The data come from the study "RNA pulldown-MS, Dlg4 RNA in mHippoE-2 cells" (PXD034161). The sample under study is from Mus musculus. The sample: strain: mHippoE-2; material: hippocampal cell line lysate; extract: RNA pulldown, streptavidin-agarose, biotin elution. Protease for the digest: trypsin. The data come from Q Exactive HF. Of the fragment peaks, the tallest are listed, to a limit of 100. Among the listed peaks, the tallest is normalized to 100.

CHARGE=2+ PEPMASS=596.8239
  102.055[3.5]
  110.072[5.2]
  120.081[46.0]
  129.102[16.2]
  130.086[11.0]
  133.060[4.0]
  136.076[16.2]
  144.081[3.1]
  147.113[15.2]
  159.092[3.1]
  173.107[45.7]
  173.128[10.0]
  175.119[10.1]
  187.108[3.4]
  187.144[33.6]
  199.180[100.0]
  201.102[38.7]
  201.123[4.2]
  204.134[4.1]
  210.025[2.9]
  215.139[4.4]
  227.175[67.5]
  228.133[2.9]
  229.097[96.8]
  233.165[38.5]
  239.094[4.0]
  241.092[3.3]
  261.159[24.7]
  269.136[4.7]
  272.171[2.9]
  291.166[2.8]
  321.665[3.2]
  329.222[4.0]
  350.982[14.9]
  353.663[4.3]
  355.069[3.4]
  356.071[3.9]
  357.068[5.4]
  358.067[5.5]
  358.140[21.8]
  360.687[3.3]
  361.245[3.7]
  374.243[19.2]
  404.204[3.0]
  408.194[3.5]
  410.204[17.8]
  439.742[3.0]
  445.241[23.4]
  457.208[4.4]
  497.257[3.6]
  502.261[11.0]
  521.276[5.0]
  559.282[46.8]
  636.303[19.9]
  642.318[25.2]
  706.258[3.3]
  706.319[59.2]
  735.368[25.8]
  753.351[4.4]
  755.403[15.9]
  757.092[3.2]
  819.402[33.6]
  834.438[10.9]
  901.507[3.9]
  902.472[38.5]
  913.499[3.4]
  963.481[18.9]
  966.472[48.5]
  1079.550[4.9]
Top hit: IIFLM(ox)GGPGSGK
Confidence in the match: confident
Chemical formula: C54H89N13O15S
Calculated monoisotopic mass: 1191.6322 Da
Bonds covered: 10 of 11
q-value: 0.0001
Protein: Adenylate kinase isoenzyme 5 (Ak5, Q920P5)
Protein positions: 378-389
Measured neutral mass: 1191.633 Da
Residues whose order the peaks leave open: P8-G9
Peaks accounted for: y1 +K at 147.113, y2 +G at 204.134, y3 +S at 291.166, y5 +PG at 445.241, y6 +G at 502.261, y7 +G at 559.282, y8 +M(ox) at 706.319, y8++ at 353.663, y9 +L at 819.402, y9++ at 410.204, y10 +F at 966.472, y11 +I at 1079.550, b2 +II at 227.175, b3 +F at 374.243, b9 at 902.472, y1-H2O at 129.102, y1-NH3 at 130.086, y2-NH3 at 187.108, y8-CH4SO at 642.318, y8-CH4SO++ at 321.665, y9-CH4SO at 755.403, a2 at 199.180, internal IF-CO at 233.165, internal IF at 261.159, internal FLM(ox) at 408.194, internal IFLM(ox) at 521.276, imm F at 120.081